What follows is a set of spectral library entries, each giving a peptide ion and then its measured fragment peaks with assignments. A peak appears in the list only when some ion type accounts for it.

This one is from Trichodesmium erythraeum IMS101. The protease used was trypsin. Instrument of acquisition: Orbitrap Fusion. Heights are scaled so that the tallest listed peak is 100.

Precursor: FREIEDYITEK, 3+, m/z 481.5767
276.1600 18 y2
344.1820 4 int ITE
377.2100 65 y3
405.2220 19 a3
416.2020 8 b3-NH3
472.2780 11 y4-H2O
490.2710 37 y4
518.3140 29 a4
546.3010 45 b4
647.3530 10 a5
653.3440 15 y5
675.3450 22 b5
676.3390 9 b5 13C
768.3730 20 y6
772.3390 18 b6-H2O
790.4010 100 b6
879.3870 5 y7-H2O
953.4260 16 b7
Certainty: very high